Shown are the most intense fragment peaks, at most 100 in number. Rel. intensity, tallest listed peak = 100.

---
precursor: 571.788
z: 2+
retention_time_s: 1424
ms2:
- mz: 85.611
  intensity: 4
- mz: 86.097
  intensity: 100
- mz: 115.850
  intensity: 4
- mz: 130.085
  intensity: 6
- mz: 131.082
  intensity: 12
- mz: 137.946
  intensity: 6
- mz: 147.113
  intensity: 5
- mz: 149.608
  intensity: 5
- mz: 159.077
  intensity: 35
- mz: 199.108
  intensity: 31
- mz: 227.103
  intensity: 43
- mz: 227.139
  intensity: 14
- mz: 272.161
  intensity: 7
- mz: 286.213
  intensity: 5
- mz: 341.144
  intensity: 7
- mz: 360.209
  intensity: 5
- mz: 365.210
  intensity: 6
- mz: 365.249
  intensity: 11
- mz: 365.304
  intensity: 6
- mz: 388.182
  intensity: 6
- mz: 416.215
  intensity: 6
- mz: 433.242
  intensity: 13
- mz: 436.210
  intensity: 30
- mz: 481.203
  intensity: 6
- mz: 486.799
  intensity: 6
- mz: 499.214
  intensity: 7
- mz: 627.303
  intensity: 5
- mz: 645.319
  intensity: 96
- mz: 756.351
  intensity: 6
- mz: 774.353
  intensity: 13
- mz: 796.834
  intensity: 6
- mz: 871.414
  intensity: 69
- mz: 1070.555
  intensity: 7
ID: SALPEPDQSAK (confidence 0.99)
Chemical formula: C48H79N13O19
Bond coverage: 6 of 10
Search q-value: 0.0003
Source protein: Coilin (COIL, Q8RWK8)
Annotation: y1 = 147.113 | y4 = 433.242 | y6 = 645.319 | y7 = 774.353 | y8 = 871.414 | y8++ = 436.210 | b2 = 159.077 | b3 = 272.161 | y1-NH3 = 130.085 | y4-NH3 = 416.215 | y6-H2O = 627.303 | y7-H2O = 756.351 | a2 = 131.082 | int PE-CO = 199.108 | int PE = 227.103 | int PDQ = 341.144 | int PDQSA = 499.214 | L/I immonium = 86.097

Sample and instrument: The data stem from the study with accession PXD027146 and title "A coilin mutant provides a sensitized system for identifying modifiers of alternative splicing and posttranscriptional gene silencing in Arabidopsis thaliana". Organism: Arabidopsis thaliana. Conditions of this sample: strain: Col-0; material: seedlings; time: 2 weeks old. Enzyme used for proteolysis: trypsin. Spectra were acquired by HCD fragmentation; the instrument was Q Exactive.